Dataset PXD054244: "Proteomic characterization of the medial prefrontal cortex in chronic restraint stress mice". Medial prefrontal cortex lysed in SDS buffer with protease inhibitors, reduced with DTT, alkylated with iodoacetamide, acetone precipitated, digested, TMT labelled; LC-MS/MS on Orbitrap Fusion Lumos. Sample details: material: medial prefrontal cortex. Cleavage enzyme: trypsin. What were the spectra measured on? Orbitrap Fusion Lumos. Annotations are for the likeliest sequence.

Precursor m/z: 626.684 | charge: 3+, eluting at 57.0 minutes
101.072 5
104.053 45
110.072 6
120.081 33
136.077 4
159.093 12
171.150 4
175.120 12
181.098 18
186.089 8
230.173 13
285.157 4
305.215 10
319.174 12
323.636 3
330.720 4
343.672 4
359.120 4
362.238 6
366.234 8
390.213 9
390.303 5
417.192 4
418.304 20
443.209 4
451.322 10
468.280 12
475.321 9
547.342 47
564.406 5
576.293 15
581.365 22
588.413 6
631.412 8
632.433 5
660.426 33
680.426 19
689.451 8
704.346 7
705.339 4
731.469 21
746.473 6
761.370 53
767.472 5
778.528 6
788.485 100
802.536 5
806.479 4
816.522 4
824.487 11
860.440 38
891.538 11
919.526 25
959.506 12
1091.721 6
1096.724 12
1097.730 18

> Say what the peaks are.
101.072 -> imm Q; 104.053 -> imm M; 159.093 -> imm W; 175.120 -> y1; 186.089 -> int(GQ); 285.157 -> int(VGQ); 305.215 -> whole tag; 319.174 -> y3; 343.672 -> y6-H2O++; 390.213 -> y4; 390.303 -> a1; 418.304 -> b1; 547.342 -> b2; 576.293 -> y5; 632.433 -> a3; 660.426 -> b3; 704.346 -> y6; 731.469 -> b4; 761.370 -> y7; 788.485 -> b5; 860.440 -> y8; 891.538 -> a6; 919.526 -> b6; 959.506 -> y9

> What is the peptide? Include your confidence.
(tmtpro)-LEIAGMVVGQWAGSR 99%

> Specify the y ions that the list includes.
y1, y3, y4, y5, y6, y7, y8 and y9.

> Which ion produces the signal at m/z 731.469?
The ion b4 gives the peak at m/z 731.469; it corresponds to the first 4 residues (LEIA), charge 1+.

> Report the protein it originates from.
Constitutive coactivator of PPAR-gamma-like protein 2 (Fam120c, Q8C3F2), residues 953 to 967.